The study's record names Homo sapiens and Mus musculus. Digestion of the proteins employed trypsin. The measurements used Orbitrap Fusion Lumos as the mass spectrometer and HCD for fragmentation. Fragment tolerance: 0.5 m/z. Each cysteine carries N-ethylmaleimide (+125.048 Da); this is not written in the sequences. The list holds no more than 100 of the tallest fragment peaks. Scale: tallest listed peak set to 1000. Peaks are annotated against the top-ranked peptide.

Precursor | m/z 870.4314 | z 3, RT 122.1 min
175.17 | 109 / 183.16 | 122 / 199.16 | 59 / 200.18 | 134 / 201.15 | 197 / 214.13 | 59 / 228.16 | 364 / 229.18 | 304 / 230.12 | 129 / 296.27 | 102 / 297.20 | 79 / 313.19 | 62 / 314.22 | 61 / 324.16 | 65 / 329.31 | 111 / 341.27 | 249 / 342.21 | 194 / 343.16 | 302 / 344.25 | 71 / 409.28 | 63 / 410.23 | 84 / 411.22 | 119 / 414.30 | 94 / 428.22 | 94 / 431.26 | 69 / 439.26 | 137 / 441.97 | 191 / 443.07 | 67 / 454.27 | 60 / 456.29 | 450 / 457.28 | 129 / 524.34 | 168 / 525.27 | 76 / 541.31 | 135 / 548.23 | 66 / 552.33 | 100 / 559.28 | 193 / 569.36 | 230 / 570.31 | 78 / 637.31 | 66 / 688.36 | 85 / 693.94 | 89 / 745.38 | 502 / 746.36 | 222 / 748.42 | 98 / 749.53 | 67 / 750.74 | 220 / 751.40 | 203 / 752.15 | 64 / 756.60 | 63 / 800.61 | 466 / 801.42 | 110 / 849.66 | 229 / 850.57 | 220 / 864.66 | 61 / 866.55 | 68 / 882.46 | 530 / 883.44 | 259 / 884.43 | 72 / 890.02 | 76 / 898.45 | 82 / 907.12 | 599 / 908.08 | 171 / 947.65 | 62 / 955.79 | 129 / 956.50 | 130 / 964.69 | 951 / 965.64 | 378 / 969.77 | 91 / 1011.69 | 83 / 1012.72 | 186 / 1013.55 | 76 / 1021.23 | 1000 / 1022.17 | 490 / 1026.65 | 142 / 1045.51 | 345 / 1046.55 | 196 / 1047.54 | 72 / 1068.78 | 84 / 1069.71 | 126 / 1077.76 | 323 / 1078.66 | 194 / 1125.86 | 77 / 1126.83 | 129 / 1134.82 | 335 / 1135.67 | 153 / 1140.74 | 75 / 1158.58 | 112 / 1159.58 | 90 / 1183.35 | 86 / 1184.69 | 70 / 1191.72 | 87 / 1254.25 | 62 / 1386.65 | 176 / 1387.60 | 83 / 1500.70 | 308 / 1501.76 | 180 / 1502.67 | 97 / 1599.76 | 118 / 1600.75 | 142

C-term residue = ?
R, arginine.

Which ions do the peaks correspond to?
[(175.17, "y1"), (431.26, "y3"), (559.28, "y5"), (688.36, "y6"), (745.38, "y7"), (882.46, "y8"), (441.97, "y8 2+"), (1045.51, "y9"), (1158.58, "y10"), (1386.65, "y11"), (693.94, "y11 2+"), (1500.70, "y12"), (1599.76, "y13"), (800.61, "y13 2+"), (907.12, "y15 2+"), (964.69, "y16 2+"), (1021.23, "y17 2+"), (1077.76, "y18 2+"), (1134.82, "y19 2+"), (456.29, "b4"), (569.36, "b5"), (414.30, "y3-NH3"), (541.31, "y5-H2O"), (324.16, "b3-H2O"), (439.26, "b4-NH3"), (552.33, "b5-NH3"), (201.15, "a2"), (750.74, "y12 2+ or y19-H2O 3+"), (457.28, "b4 isotope"), (570.31, "b5 isotope"), (746.36, "y7 isotope"), (883.44, "y8 isotope"), (1046.55, "y9 isotope"), (1159.58, "y10 isotope"), (1387.60, "y11 isotope"), (1501.76, "y12 isotope"), (1600.75, "y13 isotope")]

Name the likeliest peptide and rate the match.
LDINLLDNVVNCLYHGEGAQQR
Conf.: 99%

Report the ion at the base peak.
For m/z 1021.23, the assignment is y17 2+: the last 17 residues (LDNVVNCLYHGEGAQQR), charge 2+.

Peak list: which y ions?
y1, y3, y5, y6, y7, y8, y9, y10, y11, y12, y13, y15, y16, y17, y18 and y19.